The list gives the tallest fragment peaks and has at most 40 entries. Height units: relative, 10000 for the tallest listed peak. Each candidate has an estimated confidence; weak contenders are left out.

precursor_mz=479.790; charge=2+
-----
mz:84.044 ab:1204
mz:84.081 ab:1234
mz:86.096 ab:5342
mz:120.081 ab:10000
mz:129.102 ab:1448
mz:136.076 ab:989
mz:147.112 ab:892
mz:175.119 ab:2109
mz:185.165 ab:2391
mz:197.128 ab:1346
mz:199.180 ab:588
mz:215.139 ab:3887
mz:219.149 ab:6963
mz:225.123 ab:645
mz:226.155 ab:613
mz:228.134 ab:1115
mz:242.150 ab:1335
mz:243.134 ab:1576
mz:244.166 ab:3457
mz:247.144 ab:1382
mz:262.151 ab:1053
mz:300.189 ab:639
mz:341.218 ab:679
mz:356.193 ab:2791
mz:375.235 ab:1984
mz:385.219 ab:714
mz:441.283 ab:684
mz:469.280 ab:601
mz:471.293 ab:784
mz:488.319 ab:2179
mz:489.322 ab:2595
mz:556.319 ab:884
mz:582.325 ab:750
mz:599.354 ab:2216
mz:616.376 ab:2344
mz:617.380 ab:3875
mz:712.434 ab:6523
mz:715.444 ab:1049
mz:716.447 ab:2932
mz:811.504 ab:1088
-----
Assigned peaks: 84.04: imm(Q-NH3), 84.08: imm(K-NH3), 86.10: imm(L/I), 120.08: imm(F), 129.10: y1-H2O, 147.11: y1, 219.15: a2, 226.16: y2-H2O, 228.13: int NL, 242.15: int LQ, 244.17: y2, 247.14: b2, 341.22: int VLQ, 356.19: int LQN, 469.28: int LQNL, 471.29: y4, 582.33: y5-NH3, 599.35: y5, 712.43: y6, 811.50: y7
Candidates:
#1 FVLQNLPK, probability 99%
PTMs: none | Molecular formula: C46H75N11O11 | Monoisotopic mass: 957.5648 Da | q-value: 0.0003 | Protein: valine--tRNA ligase (KIW84_012304, A0A9D5BHB4) | Location: 659-666
Likely interfering peptide: ELVQILSR (2+), giving 175.12: y1, 243.13: b2, 262.15: y2, 375.24: y3, 488.32: y4, 616.38: y5, 715.44: y6

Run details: This one is from Lathyrus oleraceus. Experimental condition: material: chloroplast membrane fraction; extract: sucrose gradient membrane fraction, in-gel tryptic digest. For digestion, trypsin was used. These spectra were measured on Orbitrap Eclipse.